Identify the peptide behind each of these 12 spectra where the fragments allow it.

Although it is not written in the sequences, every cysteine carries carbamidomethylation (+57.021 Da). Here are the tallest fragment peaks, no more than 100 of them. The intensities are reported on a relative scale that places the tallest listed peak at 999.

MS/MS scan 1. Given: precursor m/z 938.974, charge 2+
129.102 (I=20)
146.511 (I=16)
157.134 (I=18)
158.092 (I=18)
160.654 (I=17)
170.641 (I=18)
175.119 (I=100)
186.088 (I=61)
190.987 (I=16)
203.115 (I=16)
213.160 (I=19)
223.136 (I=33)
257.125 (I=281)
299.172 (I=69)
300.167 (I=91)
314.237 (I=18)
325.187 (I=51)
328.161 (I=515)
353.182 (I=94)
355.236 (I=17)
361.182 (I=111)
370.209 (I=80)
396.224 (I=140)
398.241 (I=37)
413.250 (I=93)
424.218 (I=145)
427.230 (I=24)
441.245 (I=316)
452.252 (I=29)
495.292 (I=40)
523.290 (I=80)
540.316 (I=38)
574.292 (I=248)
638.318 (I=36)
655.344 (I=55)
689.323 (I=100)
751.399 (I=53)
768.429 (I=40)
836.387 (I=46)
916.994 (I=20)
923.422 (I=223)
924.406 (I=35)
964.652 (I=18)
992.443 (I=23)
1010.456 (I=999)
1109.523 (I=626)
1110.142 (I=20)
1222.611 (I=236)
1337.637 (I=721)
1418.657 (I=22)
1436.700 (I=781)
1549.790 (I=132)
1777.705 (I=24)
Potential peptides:
1. AANALVDLVSSFDNVGER - almost certain
Fragment assignments: y1-NH3 = 158.092, y1 = 175.119, AN internal = 186.088, LV internal = 213.160, b3 = 257.125, NAL internal = 299.172, a4 = 300.167, b4 = 328.161, y3 = 361.182, ANAL internal = 370.209, NALV internal = 398.241, a5 = 413.250, b5-NH3 = 424.218, b5 = 441.245, b6-NH3 = 523.290, b6 = 540.316, y5 = 574.292, b7-NH3 = 638.318, b7 = 655.344, y6 = 689.323, b8-NH3 = 751.399, b8 = 768.429, y7 = 836.387, y8 = 923.422, y9-H2O = 992.443, y9 = 1010.456, y10 = 1109.523, y11 = 1222.611, y12 = 1337.637, y13 = 1436.700, y14 = 1549.790

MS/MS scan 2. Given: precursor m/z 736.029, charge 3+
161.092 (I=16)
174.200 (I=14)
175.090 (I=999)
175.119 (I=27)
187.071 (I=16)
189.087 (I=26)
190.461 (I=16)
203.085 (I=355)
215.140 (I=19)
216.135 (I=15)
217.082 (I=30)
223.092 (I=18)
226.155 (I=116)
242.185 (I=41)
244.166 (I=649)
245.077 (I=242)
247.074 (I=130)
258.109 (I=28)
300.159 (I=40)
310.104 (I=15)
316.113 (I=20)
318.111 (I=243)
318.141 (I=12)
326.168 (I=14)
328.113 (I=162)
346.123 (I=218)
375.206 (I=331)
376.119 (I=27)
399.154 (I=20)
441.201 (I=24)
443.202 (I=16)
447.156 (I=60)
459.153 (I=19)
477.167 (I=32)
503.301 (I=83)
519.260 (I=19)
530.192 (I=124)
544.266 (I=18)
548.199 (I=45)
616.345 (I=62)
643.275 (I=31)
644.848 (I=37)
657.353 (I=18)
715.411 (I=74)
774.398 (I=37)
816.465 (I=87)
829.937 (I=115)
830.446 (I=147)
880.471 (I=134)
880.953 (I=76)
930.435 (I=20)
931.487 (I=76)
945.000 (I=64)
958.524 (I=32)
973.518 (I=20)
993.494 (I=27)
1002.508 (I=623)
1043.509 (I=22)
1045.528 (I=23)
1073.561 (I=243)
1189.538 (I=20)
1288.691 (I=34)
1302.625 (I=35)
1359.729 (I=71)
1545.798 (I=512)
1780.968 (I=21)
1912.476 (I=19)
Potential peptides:
1. AMDETIGEASKAADEAIKMPK - almost certain
Fragment assignments: a2 = 175.090, GE internal = 187.071, b2 = 203.085, TI internal = 215.140, SK internal = 216.135, DE-CO internal = 217.082, y2-H2O = 226.155, IK internal = 242.185, y2 = 244.166, DE internal = 245.077, MD internal = 247.074, GEA internal = 258.109, ADE internal = 316.113, b3 = 318.111, DET-H2O internal = 328.113, DET internal = 346.123, y3 = 375.206, MDE internal = 376.119, b4 = 447.156, MDET internal = 477.167, y4 = 503.301, b5-H2O = 530.192, b5 = 548.199, b6-H2O = 643.275, y12++ = 644.848, y7 = 816.465, y16++ = 829.937, y17++ = 880.471, y8 = 931.487, y18++ = 945.000, y19-H2O++ = 993.494, y19++ = 1002.508, y10 = 1073.561, y12 = 1288.691, y13 = 1359.729, y15 = 1545.798

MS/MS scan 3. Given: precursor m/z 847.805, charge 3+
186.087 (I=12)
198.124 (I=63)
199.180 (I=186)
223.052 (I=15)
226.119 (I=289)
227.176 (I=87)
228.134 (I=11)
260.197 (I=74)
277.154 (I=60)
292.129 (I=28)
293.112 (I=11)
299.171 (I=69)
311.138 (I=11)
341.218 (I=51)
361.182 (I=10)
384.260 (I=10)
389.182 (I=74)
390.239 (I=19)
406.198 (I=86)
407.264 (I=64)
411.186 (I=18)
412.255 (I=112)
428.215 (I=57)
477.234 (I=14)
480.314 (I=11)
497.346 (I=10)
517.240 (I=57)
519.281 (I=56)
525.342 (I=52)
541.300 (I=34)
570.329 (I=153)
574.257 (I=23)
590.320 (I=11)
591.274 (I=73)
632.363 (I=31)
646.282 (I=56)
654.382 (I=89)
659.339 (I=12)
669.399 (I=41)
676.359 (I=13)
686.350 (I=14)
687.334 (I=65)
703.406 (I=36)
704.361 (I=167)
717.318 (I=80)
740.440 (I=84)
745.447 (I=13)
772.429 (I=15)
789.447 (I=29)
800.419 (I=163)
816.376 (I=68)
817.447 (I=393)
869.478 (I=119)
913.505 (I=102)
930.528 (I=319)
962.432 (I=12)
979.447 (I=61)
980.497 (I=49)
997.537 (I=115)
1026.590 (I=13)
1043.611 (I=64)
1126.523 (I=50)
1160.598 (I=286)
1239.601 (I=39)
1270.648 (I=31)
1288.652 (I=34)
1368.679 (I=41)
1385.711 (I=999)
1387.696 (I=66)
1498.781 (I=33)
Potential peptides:
1. LINALEYIIIPQYQEAVYFIK - almost certain
Fragment assignments: NA internal = 186.087, PQ-CO internal = 198.124, a2 = 199.180, PQ internal = 226.119, b2 = 227.176, IN internal = 228.134, y2 = 260.197, y4-NH3++ = 277.154, QY internal = 292.129, EY internal = 293.112, INA internal = 299.171, YF internal = 311.138, b3 = 341.218, a4 = 384.260, PQY internal = 389.182, y3-NH3 = 390.239, LEY internal = 406.198, y3 = 407.264, b4 = 412.255, NALE internal = 428.215, ALEY internal = 477.234, a5 = 497.346, PQYQ internal = 517.240, LEYI internal = 519.281, b5 = 525.342, y4 = 570.329, PQYQE internal = 646.282, b6 = 654.382, y5 = 669.399, PQYQEA internal = 717.318, y6 = 740.440, a7 = 789.447, b7-NH3 = 800.419, b7 = 817.447, y7 = 869.478, b8-NH3 = 913.505, b8 = 930.528, y8 = 997.537, b9-NH3 = 1026.590, b9 = 1043.611, y9 = 1160.598, y10-H2O = 1270.648, y10 = 1288.652, y11-NH3 = 1368.679, y11 = 1385.711

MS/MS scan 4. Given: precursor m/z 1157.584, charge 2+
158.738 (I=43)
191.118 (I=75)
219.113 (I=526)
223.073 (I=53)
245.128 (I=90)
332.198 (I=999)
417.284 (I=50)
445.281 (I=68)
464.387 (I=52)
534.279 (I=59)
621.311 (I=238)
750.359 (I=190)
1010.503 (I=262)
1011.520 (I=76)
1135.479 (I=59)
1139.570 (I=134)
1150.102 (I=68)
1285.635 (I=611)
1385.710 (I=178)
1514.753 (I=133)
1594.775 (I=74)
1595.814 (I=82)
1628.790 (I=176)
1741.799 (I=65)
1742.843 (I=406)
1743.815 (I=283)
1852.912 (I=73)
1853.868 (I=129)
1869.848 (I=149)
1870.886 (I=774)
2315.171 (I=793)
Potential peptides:
1. FAIIQNNEVFQFLESACRK - almost certain
Fragment assignments: a2 = 191.118, b2 = 219.113, b3 = 332.198, a4 = 417.284, b4 = 445.281, y4 = 534.279, y5 = 621.311, y6 = 750.359, y8 = 1010.503, b9-H2O = 1011.520, y10 = 1285.635, y14 = 1741.799

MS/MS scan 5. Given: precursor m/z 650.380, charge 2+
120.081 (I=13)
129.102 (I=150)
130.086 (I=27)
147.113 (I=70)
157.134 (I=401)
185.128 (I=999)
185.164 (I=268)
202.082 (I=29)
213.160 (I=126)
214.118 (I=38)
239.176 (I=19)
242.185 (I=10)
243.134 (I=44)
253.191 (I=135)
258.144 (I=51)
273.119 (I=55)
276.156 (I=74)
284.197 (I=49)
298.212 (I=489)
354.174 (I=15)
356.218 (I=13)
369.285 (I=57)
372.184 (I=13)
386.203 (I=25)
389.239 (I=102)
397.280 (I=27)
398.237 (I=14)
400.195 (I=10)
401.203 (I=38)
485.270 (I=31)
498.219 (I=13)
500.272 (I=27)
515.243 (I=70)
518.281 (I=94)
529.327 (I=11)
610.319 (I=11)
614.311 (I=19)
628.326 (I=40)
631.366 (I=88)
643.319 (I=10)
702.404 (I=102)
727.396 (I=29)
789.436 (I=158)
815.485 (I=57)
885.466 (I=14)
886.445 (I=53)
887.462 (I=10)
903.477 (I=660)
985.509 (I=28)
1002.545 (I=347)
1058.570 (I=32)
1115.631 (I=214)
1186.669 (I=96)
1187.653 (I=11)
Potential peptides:
1. IALVNSALEIEK - almost certain
Fragment assignments: y1-H2O = 129.102, y1-NH3 = 130.086, y1 = 147.113, a2 = 157.134, b2 = 185.128, LV-CO internal = 185.164, NS internal = 202.082, LV internal = 213.160, VN internal = 214.118, LE internal = 243.134, y2-H2O = 258.144, NSA internal = 273.119, y2 = 276.156, ALV internal = 284.197, b3 = 298.212, LEI internal = 356.218, a4 = 369.285, VNSA internal = 372.184, NSAL internal = 386.203, y3 = 389.239, b4 = 397.280, ALVN internal = 398.237, SALE internal = 401.203, y4-H2O = 500.272, y4 = 518.281, y5 = 631.366, y6 = 702.404, y7 = 789.436, y8-H2O = 885.466, y8-NH3 = 886.445, y8 = 903.477, y9 = 1002.545, y10 = 1115.631, y11 = 1186.669

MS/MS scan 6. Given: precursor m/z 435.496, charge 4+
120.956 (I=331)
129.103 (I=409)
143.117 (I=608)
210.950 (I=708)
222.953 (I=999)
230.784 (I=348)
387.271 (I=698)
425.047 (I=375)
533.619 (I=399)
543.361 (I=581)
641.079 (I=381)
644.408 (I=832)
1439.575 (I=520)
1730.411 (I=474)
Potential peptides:
1. VAGCLHVTKETGVLVR - about even
Fragment assignments: a2 = 143.117, y3 = 387.271, y5 = 543.361, y6 = 644.408

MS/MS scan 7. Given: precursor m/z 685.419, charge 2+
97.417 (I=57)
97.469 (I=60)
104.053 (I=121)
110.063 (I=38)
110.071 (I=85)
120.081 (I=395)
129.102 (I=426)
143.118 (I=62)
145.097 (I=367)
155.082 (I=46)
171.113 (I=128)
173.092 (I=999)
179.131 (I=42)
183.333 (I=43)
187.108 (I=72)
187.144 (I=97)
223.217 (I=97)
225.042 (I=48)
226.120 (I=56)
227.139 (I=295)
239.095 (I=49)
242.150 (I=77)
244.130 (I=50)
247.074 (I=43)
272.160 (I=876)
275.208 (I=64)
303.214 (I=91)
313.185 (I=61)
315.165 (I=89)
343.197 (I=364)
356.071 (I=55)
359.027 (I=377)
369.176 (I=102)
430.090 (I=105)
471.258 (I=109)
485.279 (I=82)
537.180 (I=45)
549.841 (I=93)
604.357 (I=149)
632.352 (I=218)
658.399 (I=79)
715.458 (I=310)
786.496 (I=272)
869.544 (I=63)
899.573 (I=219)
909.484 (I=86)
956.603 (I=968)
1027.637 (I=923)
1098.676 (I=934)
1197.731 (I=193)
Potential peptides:
1. TAVAAGIAWLLRK - almost certain
Fragment assignments: y1-H2O = 129.102, AV-CO internal = 143.118, a2 = 145.097, b2-H2O = 155.082, AV internal = 171.113, b2 = 173.092, AVA internal = 242.150, b3 = 272.160, y2 = 303.214, AVAA internal = 313.185, b4 = 343.197, b6 = 471.258, y10++ = 549.841, y5 = 715.458, y6 = 786.496, y7 = 899.573, y8 = 956.603, y9 = 1027.637, y10 = 1098.676

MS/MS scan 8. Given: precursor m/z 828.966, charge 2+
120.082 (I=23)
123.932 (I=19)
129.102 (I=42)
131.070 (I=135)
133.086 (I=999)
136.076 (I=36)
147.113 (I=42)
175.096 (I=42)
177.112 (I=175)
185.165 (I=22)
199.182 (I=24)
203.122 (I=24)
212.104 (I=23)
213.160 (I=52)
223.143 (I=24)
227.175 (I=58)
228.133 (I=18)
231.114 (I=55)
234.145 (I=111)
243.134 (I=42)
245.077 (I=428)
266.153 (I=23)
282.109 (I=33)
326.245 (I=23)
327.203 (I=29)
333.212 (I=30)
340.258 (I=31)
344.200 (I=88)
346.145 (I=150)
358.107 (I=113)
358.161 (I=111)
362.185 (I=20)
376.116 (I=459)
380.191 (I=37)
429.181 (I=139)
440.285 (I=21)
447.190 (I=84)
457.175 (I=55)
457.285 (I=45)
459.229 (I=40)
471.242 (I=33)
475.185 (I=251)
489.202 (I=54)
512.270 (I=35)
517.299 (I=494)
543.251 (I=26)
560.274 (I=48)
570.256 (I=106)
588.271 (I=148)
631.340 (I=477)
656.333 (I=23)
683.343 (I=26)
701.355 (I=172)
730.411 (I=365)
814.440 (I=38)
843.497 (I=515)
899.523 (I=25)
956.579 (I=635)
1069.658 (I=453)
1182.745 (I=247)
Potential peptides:
1. EDMVLILLVNPSVSK - almost certain
Fragment assignments: y1-H2O = 129.102, y1 = 147.113, VL-CO internal = 185.165, LI-CO internal = 199.182, MV-CO internal = 203.122, NP internal = 212.104, VL internal = 213.160, LI internal = 227.175, MV internal = 231.114, y2 = 234.145, b2 = 245.077, VLI internal = 326.245, LVN internal = 327.203, y3 = 333.212, LIL internal = 340.258, MVL internal = 344.200, DMV internal = 346.145, b3-H2O = 358.107, b3 = 376.116, LLVN internal = 440.285, a4 = 447.190, b4-H2O = 457.175, MVLI internal = 457.285, DMVL internal = 459.229, b4 = 475.185, y5 = 517.299, a5 = 560.274, b5-H2O = 570.256, b5 = 588.271, y6 = 631.340, b6-H2O = 683.343, b6 = 701.355, y7 = 730.411, b7 = 814.440, y8 = 843.497, y9 = 956.579, y10 = 1069.658, y11 = 1182.745

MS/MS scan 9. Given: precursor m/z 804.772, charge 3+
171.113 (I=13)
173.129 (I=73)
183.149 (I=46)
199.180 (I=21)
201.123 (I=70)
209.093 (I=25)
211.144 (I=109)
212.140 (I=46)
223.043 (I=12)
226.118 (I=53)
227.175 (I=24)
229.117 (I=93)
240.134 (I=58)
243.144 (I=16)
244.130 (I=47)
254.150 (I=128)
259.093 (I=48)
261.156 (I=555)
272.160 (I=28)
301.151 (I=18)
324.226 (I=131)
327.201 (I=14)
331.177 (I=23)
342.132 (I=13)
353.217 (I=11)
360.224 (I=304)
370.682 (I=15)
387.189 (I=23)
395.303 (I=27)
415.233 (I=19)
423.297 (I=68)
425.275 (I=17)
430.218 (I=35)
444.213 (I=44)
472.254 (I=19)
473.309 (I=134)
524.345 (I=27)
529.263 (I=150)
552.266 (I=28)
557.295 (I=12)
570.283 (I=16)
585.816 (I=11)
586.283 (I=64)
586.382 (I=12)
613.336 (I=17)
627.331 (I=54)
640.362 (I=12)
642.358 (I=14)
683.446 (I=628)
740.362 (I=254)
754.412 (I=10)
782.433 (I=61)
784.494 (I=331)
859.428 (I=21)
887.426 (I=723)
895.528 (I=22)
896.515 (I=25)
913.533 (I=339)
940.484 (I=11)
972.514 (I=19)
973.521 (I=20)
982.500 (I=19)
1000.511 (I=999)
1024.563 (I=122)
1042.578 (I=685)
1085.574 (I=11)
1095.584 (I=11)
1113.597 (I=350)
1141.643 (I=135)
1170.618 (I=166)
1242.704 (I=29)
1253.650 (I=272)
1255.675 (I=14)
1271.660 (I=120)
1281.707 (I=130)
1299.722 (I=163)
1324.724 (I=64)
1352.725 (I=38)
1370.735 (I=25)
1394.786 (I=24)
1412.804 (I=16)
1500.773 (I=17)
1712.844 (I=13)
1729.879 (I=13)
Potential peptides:
1. KGDEVGPGFILGTVEETPLLVNK - almost certain
Fragment assignments: LG internal = 171.113, TV-CO internal = 173.129, PL-CO internal = 183.149, IL-CO internal = 199.180, TV internal = 201.123, PL internal = 211.144, IL internal = 227.175, EV internal = 229.117, y2-H2O = 243.144, y2-NH3 = 244.130, VGP internal = 254.150, EE internal = 259.093, y2 = 261.156, LGT internal = 272.160, b3 = 301.151, PLL internal = 324.226, LVN internal = 327.201, y3 = 360.224, b8++ = 370.682, GTVE internal = 387.189, PGFI internal = 415.233, PLLV internal = 423.297, TPLL internal = 425.275, b9++ = 444.213, y4 = 473.309, b5 = 529.263, b11++ = 557.295, b12++ = 585.816, b6 = 586.283, y11-NH3++ = 613.336, b13-H2O++ = 627.331, y6 = 683.446, b8 = 740.362, y7 = 784.494, a9 = 859.428, b9 = 887.426, y8-H2O = 895.528, y8-NH3 = 896.515, y8 = 913.533, a10 = 972.514, a10 isotope = 973.521, b10-H2O = 982.500, b10 = 1000.511, y9-H2O = 1024.563, y9 = 1042.578, b11-H2O = 1095.584, b11 = 1113.597, y10 = 1141.643, b12 = 1170.618, y11 = 1242.704, b13-H2O = 1253.650, b13 = 1271.660, y12-H2O = 1281.707, y12 = 1299.722, b14-H2O = 1352.725, b14 = 1370.735, y13-H2O = 1394.786, y13 = 1412.804, b17-NH3 = 1712.844, b17 = 1729.879

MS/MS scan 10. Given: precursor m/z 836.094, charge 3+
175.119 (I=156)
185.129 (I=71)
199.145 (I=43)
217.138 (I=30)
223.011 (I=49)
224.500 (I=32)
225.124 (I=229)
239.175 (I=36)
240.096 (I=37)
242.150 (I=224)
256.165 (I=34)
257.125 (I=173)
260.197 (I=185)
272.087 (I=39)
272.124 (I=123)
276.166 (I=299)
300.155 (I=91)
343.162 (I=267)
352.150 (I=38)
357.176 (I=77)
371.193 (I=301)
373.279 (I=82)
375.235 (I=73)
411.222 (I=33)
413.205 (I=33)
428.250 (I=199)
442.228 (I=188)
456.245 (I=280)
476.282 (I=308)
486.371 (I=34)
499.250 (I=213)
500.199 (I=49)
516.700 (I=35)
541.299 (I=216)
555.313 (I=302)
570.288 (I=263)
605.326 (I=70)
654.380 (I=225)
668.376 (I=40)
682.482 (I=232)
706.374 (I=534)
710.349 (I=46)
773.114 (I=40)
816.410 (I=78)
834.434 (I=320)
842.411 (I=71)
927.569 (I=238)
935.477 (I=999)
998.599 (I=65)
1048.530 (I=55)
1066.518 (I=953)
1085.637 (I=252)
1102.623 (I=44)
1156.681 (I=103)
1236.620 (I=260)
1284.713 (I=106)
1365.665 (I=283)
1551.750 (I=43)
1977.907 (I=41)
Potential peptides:
1. AIDGVVVVSDSVEGIMTQTETVTR - almost certain
Fragment assignments: y1 = 175.119, b2 = 185.129, VV internal = 199.145, GVV internal = 256.165, DGV internal = 272.124, y2 = 276.166, b3 = 300.155, b4 = 357.176, DGVV internal = 371.193, y3 = 375.235, a5 = 428.250, b5 = 456.245, y4 = 476.282, b6 = 555.313, y5 = 605.326, b7 = 654.380, y6 = 706.374, y7 = 834.434, y8 = 935.477, y9 = 1066.518, y11 = 1236.620, y12 = 1365.665

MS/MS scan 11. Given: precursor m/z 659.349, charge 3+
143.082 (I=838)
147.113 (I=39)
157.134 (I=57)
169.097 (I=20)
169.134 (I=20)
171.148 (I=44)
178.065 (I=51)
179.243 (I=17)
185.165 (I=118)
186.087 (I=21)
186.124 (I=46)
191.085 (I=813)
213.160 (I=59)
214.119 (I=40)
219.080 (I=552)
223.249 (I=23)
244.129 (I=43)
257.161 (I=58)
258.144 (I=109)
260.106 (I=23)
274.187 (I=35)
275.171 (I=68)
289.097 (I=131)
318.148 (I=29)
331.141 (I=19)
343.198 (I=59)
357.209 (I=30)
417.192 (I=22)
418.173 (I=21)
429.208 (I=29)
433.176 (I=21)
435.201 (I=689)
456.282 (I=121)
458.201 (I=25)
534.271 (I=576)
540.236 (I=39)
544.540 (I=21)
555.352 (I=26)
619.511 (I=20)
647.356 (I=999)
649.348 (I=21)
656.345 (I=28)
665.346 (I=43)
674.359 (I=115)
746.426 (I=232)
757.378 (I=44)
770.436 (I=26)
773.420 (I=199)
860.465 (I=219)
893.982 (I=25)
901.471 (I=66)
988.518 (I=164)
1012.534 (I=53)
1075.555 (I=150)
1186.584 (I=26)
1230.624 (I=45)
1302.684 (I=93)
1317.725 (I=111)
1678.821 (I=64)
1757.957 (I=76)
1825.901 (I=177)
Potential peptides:
1. SMVDKIVQSGANVLVCQK - almost certain
Fragment assignments: y1 = 147.113, IV-CO internal = 185.165, AN internal = 186.087, NV-CO internal = 186.124, a2 = 191.085, IV internal = 213.160, NV internal = 214.119, b2 = 219.080, DK internal = 244.129, y2-H2O = 257.161, y2-NH3 = 258.144, VC internal = 260.106, y2 = 275.171, CQ internal = 289.097, b3 = 318.148, VDK internal = 343.198, y3-H2O = 417.192, y3-NH3 = 418.173, b4 = 433.176, y3 = 435.201, VDKI internal = 456.282, y4 = 534.271, y5 = 647.356, b6-H2O = 656.345, b13++ = 665.346, b6 = 674.359, y6 = 746.426, b7 = 773.420, y7 = 860.465, b8 = 901.471, b9 = 988.518, y10 = 1075.555, y11-NH3 = 1186.584, b12 = 1230.624, y12 = 1302.684, y16 = 1757.957

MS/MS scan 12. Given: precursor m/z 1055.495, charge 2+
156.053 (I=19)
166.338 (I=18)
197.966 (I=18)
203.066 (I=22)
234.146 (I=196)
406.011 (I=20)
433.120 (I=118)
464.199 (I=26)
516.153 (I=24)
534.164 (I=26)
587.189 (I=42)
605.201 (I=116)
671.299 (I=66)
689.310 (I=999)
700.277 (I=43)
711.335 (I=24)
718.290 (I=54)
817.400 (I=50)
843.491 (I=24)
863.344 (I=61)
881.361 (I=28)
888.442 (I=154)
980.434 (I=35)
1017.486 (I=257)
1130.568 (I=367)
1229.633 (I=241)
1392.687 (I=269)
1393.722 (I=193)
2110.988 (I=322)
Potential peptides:
1. ATSDDDIYVLEAKPQDDSK - almost certain
Fragment assignments: SD internal = 203.066, y2 = 234.146, SDDD internal = 433.120, y4 = 464.199, b6-H2O = 587.189, b6 = 605.201, y6-H2O = 671.299, y6 = 689.310, b7-H2O = 700.277, b13++ = 711.335, b7 = 718.290, y7 = 817.400, b8-H2O = 863.344, b8 = 881.361, y8 = 888.442, b9 = 980.434, y9 = 1017.486, y10 = 1130.568, y11 = 1229.633, y12 = 1392.687

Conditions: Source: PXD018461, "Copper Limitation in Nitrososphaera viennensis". Species: Nitrososphaera viennensis EN76. Enzyme: trypsin. The data come from Q Exactive Plus. Multiply charged fragments may be listed at their singly charged m/z, since the data were charge-deconvoluted.